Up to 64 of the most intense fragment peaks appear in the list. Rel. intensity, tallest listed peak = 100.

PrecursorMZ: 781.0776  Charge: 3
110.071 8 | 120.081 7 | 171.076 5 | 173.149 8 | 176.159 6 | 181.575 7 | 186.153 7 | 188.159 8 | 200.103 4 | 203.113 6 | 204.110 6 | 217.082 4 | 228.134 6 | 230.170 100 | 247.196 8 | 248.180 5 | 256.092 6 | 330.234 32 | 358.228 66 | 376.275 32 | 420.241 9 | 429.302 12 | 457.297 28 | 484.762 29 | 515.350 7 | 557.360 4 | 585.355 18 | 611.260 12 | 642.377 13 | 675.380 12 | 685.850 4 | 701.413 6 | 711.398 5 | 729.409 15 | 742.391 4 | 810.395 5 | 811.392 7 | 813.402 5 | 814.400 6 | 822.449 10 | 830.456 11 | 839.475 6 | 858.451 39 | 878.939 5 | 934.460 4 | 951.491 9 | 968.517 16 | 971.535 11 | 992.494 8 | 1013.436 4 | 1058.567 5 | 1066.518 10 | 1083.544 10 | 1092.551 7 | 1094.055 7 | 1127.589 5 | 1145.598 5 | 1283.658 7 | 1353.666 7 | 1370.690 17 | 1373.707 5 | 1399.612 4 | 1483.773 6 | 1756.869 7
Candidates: {"(+229.16)-QVQGSEISSIDEFC(+57.02)RK(+229.16)": "99%"}
Mods: a TMT 6/10/11-plex tag on the N-terminus, carbamidomethylation on C14 and a TMT 6/10/11-plex tag on K16; Calculated mass: 2340.2149 Da; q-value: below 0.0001; Taxon: Mus musculus; Observed mass: 2340.211 Da; Order taken from the database: F13-R15
Fragment assignments: imm. F (120.081), internal SE (217.082), internal VQ (228.134), intact tag (230.170), a1 (330.234), b1 (358.228), y1 (376.275), y4^2+ (420.241), a2 (429.302), b2 (457.297), y5^2+ (484.762), y2-17 (515.350), a3 (557.360), b3 (585.355), b4 (642.377), y3-17 (675.380), y9^2+ (685.850), a5 (701.413), b5-18 (711.398), b5 (729.409), y10^2+ (742.391), y4-17 (822.449), a6 (830.456), y4 (839.475), b6 (858.451), y13^2+ (878.939), y14-17^2+ (934.460), y5-17 (951.491), y5 (968.517), b7 (971.535), y15^2+ (992.494), b8 (1058.567), y6-17 (1066.518), y6 (1083.544), b9-18 (1127.589), b9 (1145.598), y8 (1283.658), y9-17 (1353.666), y9 (1370.690), b11 (1373.707), y10 (1483.773), y13 (1756.869)

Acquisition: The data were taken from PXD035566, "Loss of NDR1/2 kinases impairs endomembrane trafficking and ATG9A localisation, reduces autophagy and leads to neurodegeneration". Derived from Mus musculus. Experimental condition: strain: C57BL/6J background; material: hippocampus; time: postnatal day 20; extract: total proteome (phospho-enrichment flow-through), high-pH reversed-phase fraction; tmt mix: 5 control and 5 Ndr1/2 double knockout hippocampi; fraction: high-pH fraction 4. Digestion: trypsin. Fragmentation: HCD; instrument: Orbitrap Eclipse.